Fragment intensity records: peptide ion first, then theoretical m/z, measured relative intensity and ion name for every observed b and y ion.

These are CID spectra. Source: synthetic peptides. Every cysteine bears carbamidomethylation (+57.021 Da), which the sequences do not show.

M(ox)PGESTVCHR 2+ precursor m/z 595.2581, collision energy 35
* (473.214, 100) y8++
* (759.357, 32) y6
* (888.399, 18) y7
* (945.421, 18) y8
* (571.277, 16) y4
* (472.209, 14) y3
* (521.740, 14) y9++
* (672.325, 14) y5
* (431.159, 11) b4
* (518.192, 11) b5
* (245.095, 9) b2
* (380.182, 9) y6++
* (718.308, 7) b7
* (1015.397, 7) b9
* (175.119, 5) y1
* (312.178, 5) y2
* (878.338, 5) b8
* (1042.474, 5) y9
* (508.202, 2) b9++

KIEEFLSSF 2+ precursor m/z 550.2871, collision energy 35
* (760.424, 100) b6
* (934.488, 60) b8
* (500.271, 59) b4
* (340.150, 49) y3
* (847.456, 49) b7
* (453.234, 45) y4
* (467.748, 44) b8++
* (647.340, 39) b5
* (253.118, 37) y2
* (166.086, 32) y1
* (600.303, 17) y5
* (371.229, 16) b3
* (729.345, 13) y6
* (324.174, 9) b5++
* (424.232, 9) b7++
* (858.388, 5) y7
* (380.716, 4) b6++
* (242.186, 3) b2
* (971.472, 1) y8

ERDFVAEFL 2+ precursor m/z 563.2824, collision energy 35
* (497.735, 100) b8++
* (498.761, 49) y8++
* (847.394, 37) b7
* (279.170, 36) y2
* (994.463, 17) b8
* (718.352, 16) b6
* (647.315, 14) b5
* (408.213, 9) y3
* (479.250, 9) y4
* (548.246, 9) b4
* (424.201, 4) b7++
* (359.680, 2) b6++
* (725.387, 1) y6
* (840.414, 1) y7

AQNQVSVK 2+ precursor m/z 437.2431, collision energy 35
* (674.383, 100) y6
* (200.103, 27) b2
* (333.213, 16) y3
* (628.305, 15) b6
* (401.725, 10) y7++
* (541.273, 9) b5
* (560.340, 9) y5
* (147.113, 7) y1
* (432.282, 7) y4
* (442.204, 7) b4
* (727.373, 7) b7
* (216.644, 5) y4++
* (246.181, 5) y2
* (314.146, 5) b3
* (337.695, 2) y6++

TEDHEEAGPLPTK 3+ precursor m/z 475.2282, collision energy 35
* (597.293, 100) y11++
* (555.350, 37) y5
* (345.213, 29) y3
* (612.226, 29) b5
* (278.179, 28) y5++
* (458.297, 26) y4
* (306.689, 24) y6++
* (406.729, 19) y8++
* (435.167, 17) b8++
* (661.815, 17) y12++
* (371.138, 14) b6++
* (588.762, 14) b11++
* (231.098, 13) b2
* (869.327, 13) b8
* (812.306, 12) b7
* (683.409, 11) y7
* (342.208, 8) y7++
* (346.124, 8) b3
* (741.269, 8) b6
* (540.236, 7) b10++
* (639.286, 6) b12++
* (483.183, 4) b4
* (483.694, 4) b9++
* (539.780, 3) y10++
* (147.113, 2) y1
* (248.160, 2) y2
* (242.095, 1) b4++
* (941.494, 1) y9

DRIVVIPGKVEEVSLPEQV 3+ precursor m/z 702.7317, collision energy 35
* (817.977, 100) b15++
* (472.240, 39) y4
* (696.440, 16) b6
* (931.025, 11) b17++
* (672.356, 8) y6
* (717.919, 8) b13++
* (583.356, 7) b5
* (995.054, 7) b18++
* (668.385, 6) b12++
* (761.435, 6) b14++
* (585.324, 4) y5
* (996.080, 3) y18++
* (246.145, 2) y2
* (603.864, 2) b11++
* (762.419, 2) y14++

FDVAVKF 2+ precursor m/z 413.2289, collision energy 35
* (563.355, 100) y5
* (263.103, 76) b2
* (464.287, 63) y4
* (532.277, 47) b5
* (166.086, 36) y1
* (294.181, 36) y2
* (362.171, 31) b3
* (660.372, 27) b6
* (393.250, 22) y3
* (433.208, 14) b4
* (678.382, 12) y6
* (330.689, 7) b6++
* (282.181, 4) y5++
* (339.695, 3) y6++

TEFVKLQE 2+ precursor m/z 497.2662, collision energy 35
* (763.435, 100) y6
* (231.098, 35) b2
* (616.366, 22) y5
* (846.472, 14) b7
* (517.298, 13) y4
* (378.166, 10) b3
* (423.740, 9) b7++
* (477.234, 7) b4
* (382.221, 3) y6++
* (718.413, 3) b6
* (148.060, 2) y1
* (389.203, 2) y3
* (446.742, 1) y7++
* (605.329, 1) b5

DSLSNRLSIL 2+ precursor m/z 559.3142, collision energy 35
* (493.767, 100) b9++
* (873.442, 58) b8
* (786.410, 31) b7
* (802.478, 31) y7
* (986.527, 31) b9
* (245.186, 20) y2
* (458.285, 20) y8++
* (437.225, 19) b8++
* (673.326, 16) b6
* (445.302, 12) y4
* (715.446, 11) y6
* (332.218, 6) y3
* (316.150, 4) b3
* (403.182, 4) b4
* (501.801, 4) y9++
* (601.403, 4) y5
* (915.562, 4) y8
* (203.066, 2) b2
* (358.227, 2) y6++
* (393.709, 2) b7++
* (517.225, 2) b5

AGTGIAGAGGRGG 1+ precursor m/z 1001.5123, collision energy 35
* (869.459, 100) b11
* (772.406, 20) y10
* (926.480, 18) b12
* (602.300, 12) y8
* (873.454, 12) y11
* (531.263, 10) y7
* (715.385, 9) y9
* (930.475, 8) y12
* (474.242, 5) y6
* (656.336, 5) b9
* (403.205, 4) y5
* (471.256, 4) b6
* (599.315, 4) b8
* (346.183, 2) y4
* (400.219, 2) b5
* (528.278, 2) b7
* (713.358, 2) b10

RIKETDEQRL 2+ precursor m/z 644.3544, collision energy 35
* (743.405, 100) b6
* (545.304, 88) y4
* (416.262, 68) y3
* (872.447, 65) b7
* (578.807, 53) b9++
* (527.330, 20) b4
* (761.379, 15) y6
* (398.287, 11) b3
* (1131.600, 8) y9
* (566.304, 7) y9++
* (1018.516, 6) y8
* (509.762, 5) y8++
* (890.421, 5) y7
* (628.378, 4) b5
* (1000.506, 4) b8
* (270.192, 3) b2
* (381.193, 3) y6++
* (660.331, 3) y5
* (500.757, 2) b8++

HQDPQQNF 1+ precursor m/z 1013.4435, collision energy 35
* (633.299, 100) y5
* (848.365, 52) b7
* (748.326, 40) y6
* (734.322, 15) b6
* (606.263, 13) b5
* (408.188, 9) y3
* (381.152, 8) b3
* (876.385, 8) y7
* (536.246, 4) y4

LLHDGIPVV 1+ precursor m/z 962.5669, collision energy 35
* (649.367, 100) b6
* (845.488, 17) b8
* (536.283, 10) b5
* (736.399, 6) y7
* (479.261, 3) b4
* (746.420, 2) b7